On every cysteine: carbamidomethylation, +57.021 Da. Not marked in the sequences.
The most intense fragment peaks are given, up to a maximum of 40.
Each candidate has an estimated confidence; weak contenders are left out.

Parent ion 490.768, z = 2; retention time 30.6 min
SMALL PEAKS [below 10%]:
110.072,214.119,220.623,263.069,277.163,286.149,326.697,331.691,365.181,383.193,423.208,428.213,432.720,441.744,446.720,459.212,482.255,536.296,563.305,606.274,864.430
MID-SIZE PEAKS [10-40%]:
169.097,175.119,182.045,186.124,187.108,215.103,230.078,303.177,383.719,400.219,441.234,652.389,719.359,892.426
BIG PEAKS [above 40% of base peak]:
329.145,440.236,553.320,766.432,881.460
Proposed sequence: VDNVLHQR
Conf.: very strong, 99%
Modified residues: none | Elemental formula: C41H69N15O13 | Matched intensity: 83% | Backbone bonds with an ion: 7 of 7 | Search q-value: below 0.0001 | Observed mass: 979.521 Da | Order taken from the database: none
Peaks accounted for: immonium H 110.072; y1 175.119; int. NV-CO 186.124; a2 187.108; int. NV 214.119; b2 215.103; int. DN 230.078; y4++ 277.163; y2-NH3 286.149; y2 303.177; y5++ 326.697; b3 329.145; y6++ 383.719; a4 400.219; y3-NH3 423.208; b4 428.213; y7-NH3++ 432.720; y3 440.236; y7++ 441.234; precursor-NH3++ 482.255; y4-NH3 536.296; y4 553.320; y5 652.389; y6 766.432; y7-NH3 864.430; y7 881.460

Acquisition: Cleaved with trypsin. Fragmentation technique: HCD.